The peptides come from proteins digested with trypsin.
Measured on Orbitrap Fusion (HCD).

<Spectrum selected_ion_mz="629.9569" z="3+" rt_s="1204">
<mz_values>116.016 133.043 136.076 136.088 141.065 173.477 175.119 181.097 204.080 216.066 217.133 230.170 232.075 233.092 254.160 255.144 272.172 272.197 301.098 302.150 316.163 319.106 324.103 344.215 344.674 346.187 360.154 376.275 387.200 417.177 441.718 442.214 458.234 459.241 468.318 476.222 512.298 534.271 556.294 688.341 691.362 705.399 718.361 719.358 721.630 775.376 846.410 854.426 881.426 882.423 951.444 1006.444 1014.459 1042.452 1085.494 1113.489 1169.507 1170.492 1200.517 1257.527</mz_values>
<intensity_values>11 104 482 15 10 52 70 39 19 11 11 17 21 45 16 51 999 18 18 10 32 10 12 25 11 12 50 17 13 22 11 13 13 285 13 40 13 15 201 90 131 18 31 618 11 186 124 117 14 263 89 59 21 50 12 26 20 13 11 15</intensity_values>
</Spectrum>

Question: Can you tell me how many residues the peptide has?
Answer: 14 residues in total.

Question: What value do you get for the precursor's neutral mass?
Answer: Subtract 1.00728 from the m/z and multiply the result by 3: 1886.849 Da.

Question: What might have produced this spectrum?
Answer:
  [TMT6plex]-NDPYYC[Carbamidomethyl]ASGPFDPR | 0.99

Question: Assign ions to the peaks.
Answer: imm C(cam) (133.043), imm Y (136.076), y1 (175.119), internal C[Carbamidomethyl]A-CO (204.080), whole tag (230.170), internal C[Carbamidomethyl]A (232.075), y2-H2O (254.160), y2-NH3 (255.144), y2 (272.172), internal C[Carbamidomethyl]AS-H2O (301.098), internal GPF (302.150), y5(2+) (316.163), internal C[Carbamidomethyl]AS (319.106), internal YC[Carbamidomethyl] (324.103), b1 (344.215), y6(2+) (344.674), internal PFD (360.154), y3 (387.200), internal GPFD (417.177), b2-NH3 (442.214), b2 (459.241), y4 (534.271), b3 (556.294), y6 (688.341), a4 (691.362), b4 (719.358), y7 (775.376), y8 (846.410), a5 (854.426), b5 (882.423), y9 (1006.444), a6 (1014.459), b6 (1042.452), a7 (1085.494), b7 (1113.489), y10 (1169.507), b8 (1200.517), b9 (1257.527)

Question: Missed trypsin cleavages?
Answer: Zero.

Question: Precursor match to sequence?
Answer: A theoretical m/z of 629.9560 puts the error at +1.5 ppm.

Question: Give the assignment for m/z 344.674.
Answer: m/z 344.674 corresponds to y6(2+), i.e. the last 6 residues (GPFDPR), charge 2+.